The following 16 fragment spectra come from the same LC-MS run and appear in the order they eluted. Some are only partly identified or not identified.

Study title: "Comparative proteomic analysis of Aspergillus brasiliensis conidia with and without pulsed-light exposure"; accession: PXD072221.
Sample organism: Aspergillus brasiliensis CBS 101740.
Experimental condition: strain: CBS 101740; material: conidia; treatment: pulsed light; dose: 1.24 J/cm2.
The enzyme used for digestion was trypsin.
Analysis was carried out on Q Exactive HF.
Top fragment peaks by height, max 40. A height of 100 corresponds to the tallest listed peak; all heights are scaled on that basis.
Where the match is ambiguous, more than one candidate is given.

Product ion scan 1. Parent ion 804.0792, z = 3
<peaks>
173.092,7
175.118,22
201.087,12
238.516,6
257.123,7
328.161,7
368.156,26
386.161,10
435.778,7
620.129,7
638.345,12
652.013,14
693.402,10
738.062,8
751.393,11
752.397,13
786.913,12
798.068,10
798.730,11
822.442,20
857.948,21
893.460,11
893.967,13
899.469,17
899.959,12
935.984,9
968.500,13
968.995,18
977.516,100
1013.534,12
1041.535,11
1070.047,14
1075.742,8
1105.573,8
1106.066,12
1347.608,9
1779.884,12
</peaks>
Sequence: EAAGGAPAAAAAAAPE(me)PAREEPAPPR
Probability: 10%
Runners-up: EAAGGAPAAAAAAAPEPARE(me)EPAPPR (prob. 10%); EAAGGAPAAAAAAAPEPAREE(me)PAPPR (prob. 10%); EAAGGAPAAAAAAAPEPAR(me)EEPAPPR (prob. 5%)
Assigned peaks under the best match: y1 (175.118), y14++ (751.393), y15++ (786.913), y16++ (822.442), y17++ (857.948), y18++ (893.460), y20++ (977.516), y22++ (1041.535), y24++ (1105.573), b2 (201.087), b5 (386.161), b24++ (1070.047), y20-H2O++ (968.500), y20-NH3++ (968.995), b5-H2O (368.156), a2 (173.092), precursor-H2O+++ (798.068), internal AAGG (257.123), y18++ M+1 (893.967), y24++ M+1 (1106.066)

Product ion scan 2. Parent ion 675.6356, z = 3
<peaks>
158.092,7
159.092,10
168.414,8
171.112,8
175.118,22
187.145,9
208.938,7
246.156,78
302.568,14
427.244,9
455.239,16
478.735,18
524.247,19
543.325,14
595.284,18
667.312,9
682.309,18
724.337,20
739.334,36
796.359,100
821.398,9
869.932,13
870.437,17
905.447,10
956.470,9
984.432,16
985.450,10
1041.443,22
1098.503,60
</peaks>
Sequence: FGLHPDGP(ox)FGGMGGSAYDAR
Probability: 60%
Runners-up: FGLHPDGPFGGM(ox)GGSAYDAR (prob. 35%)
Protein match: Jacalin-type lectin domain-containing protein (ASPBRDRAFT_59581, A0A1L9U538); Location: 4-23
Assigned peaks under the best match: y1 (175.118), y2 (246.156), y4 (524.247), y5 (595.284), y6 (682.309), y7 (739.334), y8 (796.359), y10 (984.432), y11 (1041.443), b4 (455.239), b6 (667.312), b7 (724.337), b11 (1098.503), y1-NH3 (158.092), a4 (427.244), internal GL (171.112)

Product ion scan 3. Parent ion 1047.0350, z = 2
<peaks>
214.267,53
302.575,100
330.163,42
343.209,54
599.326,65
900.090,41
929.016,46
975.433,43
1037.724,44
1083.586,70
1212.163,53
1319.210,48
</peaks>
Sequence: ITDVYM(ox)GNVLQGSVGQAPAR as its M+1 isotope
Probability: 60%
Assigned peaks: y3 (343.209), y6 (599.326), y11 (1083.586), b3 (330.163)

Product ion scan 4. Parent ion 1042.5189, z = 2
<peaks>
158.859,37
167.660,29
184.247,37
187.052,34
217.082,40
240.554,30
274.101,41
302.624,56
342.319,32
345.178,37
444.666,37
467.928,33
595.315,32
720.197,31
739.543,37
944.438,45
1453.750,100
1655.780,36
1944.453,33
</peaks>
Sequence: SEGVEQPSIVLYKDFDEK as its M+1 isotope
Probability: 60%
Assigned peaks: y7 (944.438), y12 (1453.750), b2 (217.082), b3 (274.101)

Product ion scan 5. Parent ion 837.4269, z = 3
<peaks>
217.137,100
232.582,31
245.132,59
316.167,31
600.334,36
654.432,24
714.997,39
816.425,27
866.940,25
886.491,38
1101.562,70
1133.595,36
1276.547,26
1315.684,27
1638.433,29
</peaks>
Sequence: MLASNFLAQ(deam)SEALM(ox)VGKTPEQVK as its M+1 isotope
Probability: 45%
Runners-up: MLASN(deam)FLAQSEALM(ox)VGKTPEQVK as its M+1 isotope (prob. 10%)
Assigned peaks under the best match: y5 (600.334), y8 (886.491), y16++ (866.940), b2 (245.132), b3 (316.167), a2 (217.137)

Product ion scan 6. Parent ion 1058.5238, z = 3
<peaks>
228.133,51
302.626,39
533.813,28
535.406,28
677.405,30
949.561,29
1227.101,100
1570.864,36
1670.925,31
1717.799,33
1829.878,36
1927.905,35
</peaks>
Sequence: VQYTEVPIAAGN(deam)VISDEPGFYEDGKFGIR as its M+1 isotope
Probability: 55%
Assigned peaks: y6 (677.405), y16 (1829.878), y23++ (1227.101), b2 (228.133)

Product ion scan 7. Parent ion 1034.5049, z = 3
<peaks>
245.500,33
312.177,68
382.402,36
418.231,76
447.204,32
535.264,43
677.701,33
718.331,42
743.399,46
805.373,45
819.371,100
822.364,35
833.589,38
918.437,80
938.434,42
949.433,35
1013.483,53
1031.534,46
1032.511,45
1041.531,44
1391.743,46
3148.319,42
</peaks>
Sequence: VAVPVETEEGTAVEWDDQIIVTGSFDHR as its M+2 isotope
Probability: 60%
Assigned peaks: y2 (312.177), y6 (718.331), y7 (819.371), y8 (918.437), y9 (1031.534)

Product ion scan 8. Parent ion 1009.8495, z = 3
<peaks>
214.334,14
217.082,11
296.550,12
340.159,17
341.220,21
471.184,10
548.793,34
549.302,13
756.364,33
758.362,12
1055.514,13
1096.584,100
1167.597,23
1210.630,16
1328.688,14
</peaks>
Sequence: VTTSFNPISNFQAPQNLAPPQQSFAPPK as its M+1 isotope
Probability: 40%
Runners-up: VTTSFN(deam)PISNFQAPQNLAPPQQSFAPPK (prob. 5%); VTTSFNPISN(deam)FQAPQNLAPPQQSFAPPK (prob. 5%)
Assigned peaks under the best match: y3 (341.220), y10 (1096.584), y10++ (548.793), y11 (1167.597), internal PQN (340.159)

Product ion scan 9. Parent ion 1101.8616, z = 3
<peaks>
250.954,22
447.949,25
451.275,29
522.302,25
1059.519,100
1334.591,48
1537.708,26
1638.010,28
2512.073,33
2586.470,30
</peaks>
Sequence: LVTHALGGEGYLNFEGN(deam)EFGHPEWLDFPR as its M+1 isotope
Probability: 25%
Runners-up: LVTHALGGEGYLN(deam)FEGNEFGHPEWLDFPR as its M+1 isotope (prob. 25%); LVTHALGGEGYLNFEGNEFGHPEWLDFPR as its M+2 isotope (prob. 5%)
Assigned peaks under the best match: y8 (1059.519), y23++ (1334.591), b4 (451.275), b5 (522.302)

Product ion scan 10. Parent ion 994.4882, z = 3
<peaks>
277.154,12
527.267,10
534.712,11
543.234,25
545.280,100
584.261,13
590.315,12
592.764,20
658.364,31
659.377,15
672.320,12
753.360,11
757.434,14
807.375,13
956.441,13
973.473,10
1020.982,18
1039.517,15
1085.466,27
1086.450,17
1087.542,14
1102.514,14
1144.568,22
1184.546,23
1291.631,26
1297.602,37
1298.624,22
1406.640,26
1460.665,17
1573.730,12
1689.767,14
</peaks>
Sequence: NDRENQQAEVLYIDFGNSEVLPWSR as its M+2 isotope
Probability: 90%
Modified residues: none; Formula: C130H195N37O44; Bonds covered: 11 of 24; Protein match: Probable endonuclease LCL3 (ASPBRDRAFT_124683, A0A1L9ULF2); Location: 725-749; Order not fixed by the main ion series: N1-E9, N17-E19, P22-R25
Assigned peaks: y4 (545.280), y5 (658.364), y6 (757.434), y9 (1087.542), y10 (1144.568), y11 (1291.631), y12 (1406.640), b9 (1085.466), b9++ (543.234), b10++ (592.764), b11 (1297.602), b12 (1460.665), b13 (1573.730), y4-H2O (527.267), y18-NH3++ (1039.517), b9-NH3++ (534.712), b10-NH3++ (584.261), internal LY (277.154)

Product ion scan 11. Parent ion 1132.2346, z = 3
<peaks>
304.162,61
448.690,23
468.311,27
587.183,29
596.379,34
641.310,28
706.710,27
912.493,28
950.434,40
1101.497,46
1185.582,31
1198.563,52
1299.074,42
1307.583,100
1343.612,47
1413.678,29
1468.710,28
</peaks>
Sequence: VLAQALLAPGNGSPEDTAQFSKWDIFFADER as its M+1 isotope
Probability: 50%
Runners-up: VLAQALLAPGN(deam)GSPEDTAQFSKWDIFFADER (prob. 5%)
Assigned peaks under the best match: y2 (304.162), y9 (1198.563), y11 (1413.678), y18++ (1101.497), y23++ (1307.583), b6 (596.379), y23-NH3++ (1299.074)

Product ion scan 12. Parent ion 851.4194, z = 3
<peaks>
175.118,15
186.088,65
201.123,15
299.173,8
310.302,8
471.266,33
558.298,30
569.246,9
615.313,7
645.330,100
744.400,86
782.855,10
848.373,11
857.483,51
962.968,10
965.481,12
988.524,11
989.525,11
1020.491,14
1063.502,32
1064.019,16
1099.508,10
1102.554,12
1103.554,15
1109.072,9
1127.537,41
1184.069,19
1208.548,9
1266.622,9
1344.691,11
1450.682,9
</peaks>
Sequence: GQLGASNTITQDLENMLVSSPAAGR with a sodium ion in place of a proton (+21.982 Da); the site is not settled
Probability: 90%
Protein match: Nephrocystin 3-like N-terminal domain-containing protein (ASPBRDRAFT_162737, A0A1L9U5M6); Location: 780-804
Assigned peaks: y1 (175.118), y5 (471.266), y6 (558.298), y7 (645.330), y8 (744.400), y9 (857.483), y10 (988.524), y11 (1102.554), y13 (1344.691), y18++ (962.968), y20++ (1063.502), y22++ (1127.537), y23++ (1184.069), b2 (186.088), b3 (299.173), b12 (1208.548), b14 (1450.682), y10 M+1 (989.525), y11 M+1 (1103.554)

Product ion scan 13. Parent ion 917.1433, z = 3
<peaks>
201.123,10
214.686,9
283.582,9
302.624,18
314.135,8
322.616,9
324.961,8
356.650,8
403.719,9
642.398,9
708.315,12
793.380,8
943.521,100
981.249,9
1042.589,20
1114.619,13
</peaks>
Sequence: LSYDEVDAAIQGTSALAVPGITADTLR as its M+2 isotope
Probability: 60%
Assigned peaks: y9 (943.521), y10 (1042.589), b2 (201.123)

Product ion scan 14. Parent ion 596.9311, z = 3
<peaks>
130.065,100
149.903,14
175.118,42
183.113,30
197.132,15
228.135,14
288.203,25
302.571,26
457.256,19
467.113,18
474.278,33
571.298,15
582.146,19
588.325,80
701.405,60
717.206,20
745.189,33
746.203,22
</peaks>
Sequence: INDADYETLLNWIR with an iron(III) ion in place of three protons (+52.911 Da); the site is not settled
Probability: 90%
Protein match: Nephrocystin 3-like N-terminal domain-containing protein (ASPBRDRAFT_211648, A0A1L9U3L0); Location: 81-94
Assigned peaks: y1 (175.118), y2 (288.203), y3 (474.278), y4 (588.325), y5 (701.405), b2 (228.135), b4 (467.113), b5 (582.146), b6 (745.189), y3-NH3 (457.256), y4-NH3 (571.298), a6 (717.206)

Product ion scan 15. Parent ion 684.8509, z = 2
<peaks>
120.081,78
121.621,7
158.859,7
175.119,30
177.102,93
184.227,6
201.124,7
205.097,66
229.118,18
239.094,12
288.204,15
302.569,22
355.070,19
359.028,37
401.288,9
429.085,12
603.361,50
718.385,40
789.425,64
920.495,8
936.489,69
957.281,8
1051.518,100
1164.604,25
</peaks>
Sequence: GFLDFADW(ox)LIR
Probability: 90%
Modified residues: oxidation on W8; Formula: C66H93N15O17; Precursor mass error: -0.1 ppm; Bonds covered: 9 of 10; Protein match: Phosphatidylserine decarboxylase (ASPBRDRAFT_49221, A0A1L9U396); Location: 47-57; Order not fixed by the main ion series: G1-F2
Assigned peaks: y1 (175.119), y2 (288.204), y3 (401.288), y4 (603.361), y5 (718.385), y6 (789.425), y7 (936.489), y8 (1051.518), y9 (1164.604), b2 (205.097), a2 (177.102), internal LD-CO (201.124), internal LD (229.118), imm F (120.081)

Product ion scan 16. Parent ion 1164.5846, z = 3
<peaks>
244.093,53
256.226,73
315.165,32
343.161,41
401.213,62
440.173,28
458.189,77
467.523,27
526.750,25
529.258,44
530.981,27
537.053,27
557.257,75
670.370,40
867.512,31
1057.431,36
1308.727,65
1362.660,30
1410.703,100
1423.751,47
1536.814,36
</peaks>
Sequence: DAGVDVIPSNDFAFYDQVLDHIQLFGVIPER as its M+2 isotope
Probability: 90%
Modified residues: none; Formula: C160H237N39O49; Bonds covered: 8 of 30; Protein match: 5-methyltetrahydropteroyltriglutamate--homocysteine S-methyltransferase (ASPBRDRAFT_31046, A0A1L9UI03); Location: 52-82; Order not fixed by the main ion series: D1-G3, I7-L19, H21-F25, G26-I28, P29-R31
Assigned peaks: y3 (401.213), y11 (1308.727), y12 (1423.751), b3 (244.093), b4 (343.161), b5 (458.189), b6 (557.257), b25++ (1410.703), b5-H2O (440.173), a4 (315.165), a6 (529.258)